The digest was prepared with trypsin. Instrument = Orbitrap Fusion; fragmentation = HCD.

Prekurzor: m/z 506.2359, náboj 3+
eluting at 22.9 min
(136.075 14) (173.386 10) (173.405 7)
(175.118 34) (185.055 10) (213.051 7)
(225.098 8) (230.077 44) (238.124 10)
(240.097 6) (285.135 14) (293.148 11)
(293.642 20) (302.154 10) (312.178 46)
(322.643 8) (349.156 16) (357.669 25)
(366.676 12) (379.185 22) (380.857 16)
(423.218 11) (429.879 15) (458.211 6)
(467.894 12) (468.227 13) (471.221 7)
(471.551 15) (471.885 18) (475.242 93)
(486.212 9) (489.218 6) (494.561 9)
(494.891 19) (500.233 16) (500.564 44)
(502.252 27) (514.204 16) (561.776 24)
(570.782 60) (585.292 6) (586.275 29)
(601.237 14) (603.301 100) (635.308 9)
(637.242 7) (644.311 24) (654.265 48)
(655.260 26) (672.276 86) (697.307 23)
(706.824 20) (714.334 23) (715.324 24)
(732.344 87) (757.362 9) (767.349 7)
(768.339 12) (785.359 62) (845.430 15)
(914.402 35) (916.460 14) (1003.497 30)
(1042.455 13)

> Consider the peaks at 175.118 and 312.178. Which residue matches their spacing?
Here the gap is 137.060, a match for histidine (H) with its residue mass of 137.059.

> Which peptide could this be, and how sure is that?
1) DNFHSAIEQYHR: near certain

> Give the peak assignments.
175.12  y1
312.18  y2
475.24  y3
238.12  y3^2
603.30  y4
302.15  y4^2
732.34  y5
366.68  y5^2
845.43  y6
423.22  y6^2
916.46  y7
1003.50  y8
502.25  y8^2
570.78  y9^2
380.86  y9^3
644.31  y10^2
429.88  y10^3
467.89  y11^3
230.08  b2
514.20  b4
601.24  b5
672.28  b6
785.36  b7
914.40  b8
1042.46  b9
458.21  y3-NH3
585.29  y4-H2O
586.28  y4-NH3
293.64  y4-NH3^2
714.33  y5-H2O
715.32  y5-NH3
357.67  y5-H2O^2
561.78  y9-H2O^2
635.31  y10-H2O^2
213.05  b2-NH3
654.27  b6-H2O
767.35  b7-H2O
768.34  b7-NH3
486.21  a4
757.36  a7
500.23  p-H2O^3
500.56  p-NH3^3
225.10  HS internal
285.14  FH internal
136.08  immonium Y
468.23  y11^3 M+1